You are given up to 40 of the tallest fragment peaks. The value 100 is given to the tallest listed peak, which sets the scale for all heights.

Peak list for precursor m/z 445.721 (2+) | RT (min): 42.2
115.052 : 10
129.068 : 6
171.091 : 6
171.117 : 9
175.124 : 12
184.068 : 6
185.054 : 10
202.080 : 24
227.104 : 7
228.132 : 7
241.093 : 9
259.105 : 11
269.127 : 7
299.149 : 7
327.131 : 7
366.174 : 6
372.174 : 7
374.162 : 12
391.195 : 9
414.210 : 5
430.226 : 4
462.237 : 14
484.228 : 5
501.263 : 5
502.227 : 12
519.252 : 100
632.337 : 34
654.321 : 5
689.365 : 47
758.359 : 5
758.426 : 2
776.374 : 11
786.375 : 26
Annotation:
| m/z | ion |
|---|---|
| 519.252 | y5 |
| 689.365 | y7 |
| 632.337 | y6 |
| 202.080 | b2 |
| 462.237 | y4 |
| 374.162 | y3-17 |
| 502.227 | y5-17 |
| 259.105 | b3 |
| 776.374 | y8 |
| 185.054 | b2-17 |
| 391.195 | y3 |
| 241.093 | b3-18 |
First choice: NSGLGASER [0.99]
Modifications: none
Molecular formula: C34H59N13O15
Monoisotopic mass: 889.4254 Da
Share of listed intensity explained: 65%
Bonds covered: 6 of 8
Measured neutral mass: 889.427 Da
Residues whose order the peaks leave open: S7-R9

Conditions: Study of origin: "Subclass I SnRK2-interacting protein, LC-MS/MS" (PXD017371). The sample was obtained from Arabidopsis thaliana. Sample conditions: material: seedlings, GFP immunoprecipitate; extract: anti-GFP co-immunoprecipitation. The protein sample was treated with trypsin for digestion. Acquisition was done on TripleTOF 5600.